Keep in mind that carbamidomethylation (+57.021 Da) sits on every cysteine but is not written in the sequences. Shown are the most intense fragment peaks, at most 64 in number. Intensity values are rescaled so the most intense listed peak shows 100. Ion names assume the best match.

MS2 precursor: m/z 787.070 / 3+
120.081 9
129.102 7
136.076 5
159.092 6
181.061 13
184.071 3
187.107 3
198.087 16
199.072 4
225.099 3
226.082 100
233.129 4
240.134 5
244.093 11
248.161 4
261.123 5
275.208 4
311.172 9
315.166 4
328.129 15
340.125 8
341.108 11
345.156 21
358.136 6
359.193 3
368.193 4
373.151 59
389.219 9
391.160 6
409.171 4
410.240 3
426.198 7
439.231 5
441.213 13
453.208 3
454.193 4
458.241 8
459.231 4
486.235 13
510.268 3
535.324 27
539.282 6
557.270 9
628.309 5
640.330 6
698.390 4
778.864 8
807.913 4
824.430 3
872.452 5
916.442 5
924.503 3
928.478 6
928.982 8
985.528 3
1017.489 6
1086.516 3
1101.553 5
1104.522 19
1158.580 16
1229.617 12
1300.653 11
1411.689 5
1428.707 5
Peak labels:
y2	275.208
y4	535.324
y5	698.390
y7	872.452
y9	1101.553
y10	1158.580
y11	1229.617
y12	1300.653
y13	1428.707
y15^2	807.913
y18^2	928.478
b2	244.093
b3	391.160
y1-H2O	129.102
y13-NH3	1411.689
b2-H2O	226.082
b3-H2O	373.151
b4-H2O	486.235
b5-H2O	557.270
b6-H2O	628.309
VS internal	187.107
YP-CO internal	233.129
YP internal	261.123
SVQ internal	315.166
PYK internal	389.219
Imm-F	120.081
Imm-Y	136.076
y18^2 iso1	928.982
Peptide call: [Acetyl]-SNFIAAVSVQAAGTQSSYPYKK
Estimated probability: 99%
Modified residues: acetylation on the N-terminus
Chemical formula: C106H163N27O34
Theoretical neutral mass: 2358.1856 Da
Bonds covered: 13 of 21
Protein's organism: Homo sapiens
Apparently also in the isolation window: QNDISTEFTYQTK (2+), giving y2 248.161, b3 358.136, y4 539.282, y5 640.330, y7 916.442, y8 1017.489, y9 1104.522

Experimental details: This one is from Homo sapiens. Proteolytic enzyme: trypsin. The fragmentation method was HCD.